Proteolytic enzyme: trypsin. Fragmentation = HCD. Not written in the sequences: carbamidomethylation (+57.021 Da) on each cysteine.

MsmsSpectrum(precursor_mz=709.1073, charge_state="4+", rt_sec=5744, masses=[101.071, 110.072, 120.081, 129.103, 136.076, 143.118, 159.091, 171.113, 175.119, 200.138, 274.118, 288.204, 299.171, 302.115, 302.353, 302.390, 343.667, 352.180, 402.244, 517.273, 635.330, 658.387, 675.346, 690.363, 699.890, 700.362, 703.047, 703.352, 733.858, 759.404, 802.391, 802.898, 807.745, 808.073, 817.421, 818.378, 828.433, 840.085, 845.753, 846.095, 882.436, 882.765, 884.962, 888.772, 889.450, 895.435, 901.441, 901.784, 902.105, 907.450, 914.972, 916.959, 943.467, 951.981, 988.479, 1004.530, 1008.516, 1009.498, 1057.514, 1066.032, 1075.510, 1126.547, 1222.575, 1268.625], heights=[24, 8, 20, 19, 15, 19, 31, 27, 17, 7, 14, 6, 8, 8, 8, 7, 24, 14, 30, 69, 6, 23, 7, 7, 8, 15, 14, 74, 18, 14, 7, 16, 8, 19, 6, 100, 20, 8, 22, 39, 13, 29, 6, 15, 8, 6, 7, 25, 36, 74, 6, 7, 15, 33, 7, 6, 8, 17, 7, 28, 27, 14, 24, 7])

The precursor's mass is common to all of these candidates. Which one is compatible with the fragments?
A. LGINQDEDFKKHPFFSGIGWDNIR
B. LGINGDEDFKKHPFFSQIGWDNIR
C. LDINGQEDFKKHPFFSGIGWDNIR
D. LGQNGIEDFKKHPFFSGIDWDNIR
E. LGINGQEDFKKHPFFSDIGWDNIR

Choice D, LGQNGIEDFKKHPFFSGIDWDNIR. b and y ions matched: 9 for A, 10 for B, 8 for C, 20 for D and 14 for E.

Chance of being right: 99%
Peaks accounted for: 818.378 (y6), 703.352 (y5), 907.450 (y23^3+), 517.273 (y4), 951.981 (b17^2+), 159.091 (imm(W)), 402.244 (y3), 1066.032 (b19^2+), 171.113 (b2), 1075.510 (y9), 101.071 (imm(Q)), 343.667 (y5-NH3^2+), 1222.575 (y10), 845.753 (y21^3+), 120.081 (imm(F)), 808.073 (y20^3+ isotope), 143.118 (a2), 733.858 (y12^2+), 175.119 (y1), 943.467 (b17-NH3^2+), 352.180 (y5^2+), 274.118 (int. DW-CO), 110.072 (imm(H)), 302.115 (int. DW), 299.171 (b3), 807.745 (y20^3+), 1008.516 (b18^2+), 675.346 (b12-H2O^2+), 988.479 (y8), 1057.514 (y9-H2O), 802.391 (y13^2+), 288.204 (y2)